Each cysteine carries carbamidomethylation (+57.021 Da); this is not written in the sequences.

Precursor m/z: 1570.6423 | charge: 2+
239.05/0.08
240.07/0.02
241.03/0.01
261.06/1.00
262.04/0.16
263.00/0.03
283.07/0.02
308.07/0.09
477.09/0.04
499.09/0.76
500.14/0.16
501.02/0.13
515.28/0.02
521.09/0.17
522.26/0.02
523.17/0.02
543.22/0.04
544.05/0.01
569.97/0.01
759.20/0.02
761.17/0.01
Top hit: none found

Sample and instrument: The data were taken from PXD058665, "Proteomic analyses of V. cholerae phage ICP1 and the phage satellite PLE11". The study's record names Vibrio cholerae O1 biovar El Tor str. N16961 and Vibrio phage ICP1_2006_E. The sample: strain: ICP1_2006_Dha_E deltaCRISPR deltacas2-3; material: purified ICP1 virions; genotype: PLE-negative host; treatment: infection with ICP1_2006_Dha_E deltaCRISPR deltacas2-3 at MOI 2.5. Digestion was done with trypsin. Precursors were fragmented using HCD; instrument: Orbitrap Fusion Lumos. Fragment masses are of low resolution, good to about 0.5 m/z.